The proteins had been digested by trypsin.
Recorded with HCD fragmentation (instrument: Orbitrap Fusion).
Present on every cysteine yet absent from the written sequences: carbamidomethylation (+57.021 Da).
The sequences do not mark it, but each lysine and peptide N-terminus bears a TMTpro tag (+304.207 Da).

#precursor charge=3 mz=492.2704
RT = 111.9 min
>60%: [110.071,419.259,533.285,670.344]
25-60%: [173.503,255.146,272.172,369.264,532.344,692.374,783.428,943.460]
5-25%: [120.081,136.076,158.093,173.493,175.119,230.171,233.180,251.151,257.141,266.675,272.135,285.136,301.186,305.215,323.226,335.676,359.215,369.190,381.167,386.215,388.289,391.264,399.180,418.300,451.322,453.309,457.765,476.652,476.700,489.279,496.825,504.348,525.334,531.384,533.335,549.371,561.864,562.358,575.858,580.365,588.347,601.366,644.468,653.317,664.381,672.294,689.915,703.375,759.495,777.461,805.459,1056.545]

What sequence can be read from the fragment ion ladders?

At charge 3+, a precursor m/z of 492.2704 gives a neutral mass of 1473.789 Da.

In the y series, reading runs from the C-terminus and begins at water plus a proton (19.018):
y1 175.119: +156.101 = R
y2 272.172: +97.053 = P
y3 386.215: +114.043 = N
y4 533.285: +147.070 = F
y5 670.344: +137.059 = H
y6 783.428: +113.084 = L/I
y7 943.460: +160.032 = C(+57.02)
y8 1056.545: +113.085 = L/I
Between the last y ion and the whole peptide (MH+): 418.25 = N with the terminal +304.21

b series (read from the N-terminus; start 1.007, a proton):
b1 419.259: +418.252 = N with the terminal +304.21
b2 532.344: +113.085 = L/I
b3 692.374: +160.030 = C(+57.02)
b4 805.459: +113.085 = L/I

Calculated mass 1473.784 Da; matched peptide NLCLHFNPR. Caveat: nothing in these steps tells L from I.

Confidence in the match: very strong, 99%
Fragment ions:
mz,ion
110.071,immonium H
120.081,immonium F
158.093,y1-NH3
175.119,y1
251.151,internal LH
255.146,y2-NH3
257.141,internal HF-CO
272.172,y2
285.136,internal HF
305.215,tag ion
335.676,y5(2+)
369.190,y3-NH3
386.215,y3
391.264,a1
399.180,internal HFN
419.259,b1
504.348,a2
532.344,b2
533.285,y4
653.317,y5-NH3
664.381,a3
670.344,y5
692.374,b3
777.461,a4
783.428,y6
805.459,b4
943.460,y7
1056.545,y8